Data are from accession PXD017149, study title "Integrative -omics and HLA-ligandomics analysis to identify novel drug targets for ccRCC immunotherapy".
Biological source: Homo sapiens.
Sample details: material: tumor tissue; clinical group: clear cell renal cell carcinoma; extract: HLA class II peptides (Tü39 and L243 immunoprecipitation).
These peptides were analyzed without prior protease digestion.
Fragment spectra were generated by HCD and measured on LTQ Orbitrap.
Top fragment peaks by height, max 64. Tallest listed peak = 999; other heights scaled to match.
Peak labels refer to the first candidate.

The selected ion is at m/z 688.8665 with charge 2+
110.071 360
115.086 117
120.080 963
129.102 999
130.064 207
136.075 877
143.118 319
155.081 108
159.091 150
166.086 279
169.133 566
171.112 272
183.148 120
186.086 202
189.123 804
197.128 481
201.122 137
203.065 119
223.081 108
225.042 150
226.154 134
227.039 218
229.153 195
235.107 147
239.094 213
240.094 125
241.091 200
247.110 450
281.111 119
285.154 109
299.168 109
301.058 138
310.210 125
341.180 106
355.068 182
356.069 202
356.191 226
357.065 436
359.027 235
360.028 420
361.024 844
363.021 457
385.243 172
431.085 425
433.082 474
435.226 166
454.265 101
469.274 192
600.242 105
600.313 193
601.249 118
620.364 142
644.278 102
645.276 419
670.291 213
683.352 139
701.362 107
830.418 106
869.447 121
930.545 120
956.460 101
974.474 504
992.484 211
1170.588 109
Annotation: 189.123: y2+ | 385.243: y4+ | 171.112: b2+ | 356.191: b4+ | 469.274: b5+ | 600.313: b6+ | 701.362: b7+ | 992.484: b10+ | 454.265: y5-H2O+ | 683.352: b7-H2O+ | 830.418: b8-H2O+ | 974.474: b10-H2O+ | 1170.588: b12-H2O+ | 143.118: a2+ | 285.154: internal-VGQ | 299.168: internal-GQI | 310.210: internal-PVI | 341.180: internal-GSPV | 120.080: F immonium
Top candidate: AVGQIMTFGSPVIG, probability 99%
Precursor mass error: +1.1 ppm
Explained intensity: 29%
Cleavages seen: 7 of 13
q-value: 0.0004
Organism: Homo sapiens
Neutral mass: 1375.718 Da